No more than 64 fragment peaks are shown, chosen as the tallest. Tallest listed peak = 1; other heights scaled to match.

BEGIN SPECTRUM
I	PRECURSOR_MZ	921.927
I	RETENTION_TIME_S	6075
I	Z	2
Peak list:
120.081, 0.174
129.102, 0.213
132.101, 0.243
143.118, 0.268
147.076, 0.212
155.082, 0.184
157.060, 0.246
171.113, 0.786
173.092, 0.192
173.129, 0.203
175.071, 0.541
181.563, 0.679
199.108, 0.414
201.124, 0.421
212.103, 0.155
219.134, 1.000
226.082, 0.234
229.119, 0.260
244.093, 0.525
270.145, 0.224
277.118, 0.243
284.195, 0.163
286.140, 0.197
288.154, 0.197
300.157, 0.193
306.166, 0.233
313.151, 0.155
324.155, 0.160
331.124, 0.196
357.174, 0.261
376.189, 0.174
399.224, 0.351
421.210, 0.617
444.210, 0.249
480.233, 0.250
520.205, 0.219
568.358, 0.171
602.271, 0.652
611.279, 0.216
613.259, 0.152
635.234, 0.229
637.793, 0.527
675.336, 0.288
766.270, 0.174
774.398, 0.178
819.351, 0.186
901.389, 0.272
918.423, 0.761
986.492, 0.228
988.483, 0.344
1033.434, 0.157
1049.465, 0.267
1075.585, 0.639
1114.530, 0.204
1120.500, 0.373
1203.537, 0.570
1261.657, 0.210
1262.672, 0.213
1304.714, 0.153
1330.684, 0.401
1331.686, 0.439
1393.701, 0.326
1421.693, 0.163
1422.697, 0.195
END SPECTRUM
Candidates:
#1 VALDFENEMATAASSSSL (99%)
Share of listed intensity explained: 37%
Bond coverage: 11 of 17
Neutral mass: 1841.839 Da
Stretches of unproven order: V1-A2, F5-E6, N7-E8, T11-A13
Explained peaks:
132.101 y1 +L
219.134 y2 +S
306.166 y3 +S
480.233 y5 +SS
171.113 b2 +VA
284.195 b3 +L
399.224 b4 +D
675.336 b6 +FE
918.423 b8 +NE
1049.465 b9 +M
1120.500 b10 +A
201.124 y2-H2O
288.154 y3-H2O
901.389 b8-NH3
1203.537 b11-H2O
143.118 a2
300.157 int(ALD)
376.189 int(LDF)
520.205 int(FENE)
120.081 imm(F)

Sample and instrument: Sample: Homo sapiens. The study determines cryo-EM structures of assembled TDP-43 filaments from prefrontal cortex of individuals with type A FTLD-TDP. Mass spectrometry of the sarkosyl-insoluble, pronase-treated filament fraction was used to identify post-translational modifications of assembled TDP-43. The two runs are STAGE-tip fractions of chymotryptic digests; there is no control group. Digestion protease: chymotrypsin. MS/MS on Orbitrap Eclipse, fragmentation by HCD.